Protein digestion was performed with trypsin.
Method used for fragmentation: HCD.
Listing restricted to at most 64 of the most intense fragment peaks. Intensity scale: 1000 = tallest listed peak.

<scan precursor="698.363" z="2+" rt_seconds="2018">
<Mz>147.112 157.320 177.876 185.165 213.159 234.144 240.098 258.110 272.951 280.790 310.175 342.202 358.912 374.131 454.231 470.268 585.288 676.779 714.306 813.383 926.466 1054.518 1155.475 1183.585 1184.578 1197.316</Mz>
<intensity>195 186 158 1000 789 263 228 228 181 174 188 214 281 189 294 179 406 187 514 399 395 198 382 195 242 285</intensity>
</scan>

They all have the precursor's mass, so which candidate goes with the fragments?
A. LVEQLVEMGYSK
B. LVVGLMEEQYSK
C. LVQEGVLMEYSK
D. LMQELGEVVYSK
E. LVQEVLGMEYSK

A, i.e. LVEQLVEMGYSK. In terms of matched b and y ions, the counts are 11 for A, 4 for B, 6 for C, 2 for D and 7 for E.

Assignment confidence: 0.99
Identified fragments: y1 at 147.112, y2 at 234.144, y4 at 454.231, y6 at 714.306, y7 at 813.383, y8 at 926.466, y9 at 1054.518, y10 at 1183.585, b2 at 213.159, b3 at 342.202, b4 at 470.268, a2 at 185.165, int(EQ-H2O) at 240.098, int(EQ) at 258.110